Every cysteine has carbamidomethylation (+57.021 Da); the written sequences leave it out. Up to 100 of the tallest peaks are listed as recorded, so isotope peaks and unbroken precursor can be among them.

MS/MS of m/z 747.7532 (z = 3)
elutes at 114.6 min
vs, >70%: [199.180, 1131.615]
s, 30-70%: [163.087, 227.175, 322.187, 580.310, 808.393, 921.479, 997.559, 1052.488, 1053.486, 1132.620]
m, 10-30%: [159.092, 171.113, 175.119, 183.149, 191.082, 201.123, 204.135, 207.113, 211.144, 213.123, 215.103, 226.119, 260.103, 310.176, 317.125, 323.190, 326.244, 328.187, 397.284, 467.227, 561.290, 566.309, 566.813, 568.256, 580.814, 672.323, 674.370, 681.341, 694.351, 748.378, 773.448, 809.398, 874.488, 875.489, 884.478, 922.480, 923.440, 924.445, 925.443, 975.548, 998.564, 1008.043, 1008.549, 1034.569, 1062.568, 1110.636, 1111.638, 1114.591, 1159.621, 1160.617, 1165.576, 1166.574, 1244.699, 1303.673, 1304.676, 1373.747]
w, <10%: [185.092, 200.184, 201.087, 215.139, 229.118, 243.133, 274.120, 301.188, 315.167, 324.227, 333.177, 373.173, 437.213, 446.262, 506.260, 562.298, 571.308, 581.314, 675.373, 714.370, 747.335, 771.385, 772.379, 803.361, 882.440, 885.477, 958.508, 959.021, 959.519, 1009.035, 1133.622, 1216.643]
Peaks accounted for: 175.119: y1; 467.227: y3; 580.310: y4; 694.351: y5; 808.393: y6; 921.479: y7; 1034.569: y8; 1131.615: y9; 566.309: y9(2+); 1244.699: y10; 1373.747: y11; 958.508: y16(2+); 1008.043: y17(2+); 227.175: b2; 326.244: b3; 397.284: b4; 997.559: b9; 1110.636: b10; 562.298: y4-18; 1114.591: y9-17; 199.180: a2; 171.113: VA internal; 183.149: IP-28 internal; 201.123: VE-28 internal; 211.144: IP internal; 215.139: EI-28 internal; 229.118: VE internal; 243.133: EI internal; 324.227: IPL internal; 373.173: EDK internal; 200.184: a2 M+1; 566.813: y9(2+) M+1; 581.314: y4 M+1; 809.398: y6 M+1; 922.480: y7 M+1; 998.564: b9 M+1; 1008.549: y17(2+) M+1; 1111.638: b10 M+1; 1132.620: y9 M+1; 1133.622: y9 M+2
Possible identities:
  LIVAVEDKEIPLLNNLYER - 0.99
PTMs: none; Formula: C102H169N25O31; Precursor error: -1.7 ppm; Intensity explained: 52%; Cleavages seen: 13 of 18; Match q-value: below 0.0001; From protein: L-2-hydroxyglutarate dehydrogenase, mitochondrial (v1g172254, A7SMW7); Protein positions: 128-146; Organism: Nematostella vectensis

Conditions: The biological source of the sample is Nematostella vectensis. Digested with trypsin. Fragmentation: HCD; instrument: Q Exactive.